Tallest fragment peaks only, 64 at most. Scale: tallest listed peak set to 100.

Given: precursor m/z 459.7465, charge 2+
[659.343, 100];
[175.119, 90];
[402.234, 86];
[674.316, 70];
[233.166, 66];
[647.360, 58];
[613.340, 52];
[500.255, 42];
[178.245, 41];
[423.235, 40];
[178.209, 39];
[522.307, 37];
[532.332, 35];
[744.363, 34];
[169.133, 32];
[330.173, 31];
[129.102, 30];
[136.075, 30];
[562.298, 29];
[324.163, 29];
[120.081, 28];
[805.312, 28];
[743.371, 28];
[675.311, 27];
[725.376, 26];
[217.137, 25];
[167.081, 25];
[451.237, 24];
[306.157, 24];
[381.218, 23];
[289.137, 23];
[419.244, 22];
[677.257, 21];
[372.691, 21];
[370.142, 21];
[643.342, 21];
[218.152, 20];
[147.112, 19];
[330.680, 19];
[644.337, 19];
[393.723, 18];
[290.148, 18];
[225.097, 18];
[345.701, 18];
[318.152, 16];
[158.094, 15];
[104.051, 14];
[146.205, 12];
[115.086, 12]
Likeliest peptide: DRDIIMR [0.99]
Formula: C37H67N13O12S
Matched intensity: 37%
Observed mass: 917.478 Da
Order taken from the database: none
Interpreted peaks: 104.051: imm. M, 158.094: y1-NH3, 175.119: y1, 289.137: y2-NH3, 306.157: y2, 370.142: b3-NH3, 372.691: b6^2+, 393.723: y6-NH3^2+, 402.234: y6^2+, 419.244: y3, 451.237: prec-NH3^2+, 500.255: b4, 532.332: y4, 613.340: b5, 647.360: y5, 744.363: b6

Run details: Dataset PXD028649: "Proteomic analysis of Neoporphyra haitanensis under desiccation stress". The sample originates from Pyropia haitanensis. Sample details: material: thalli; treatment: hydrated (control). Enzyme: trypsin. MS2 spectra: HCD, acquired on Orbitrap Fusion Lumos.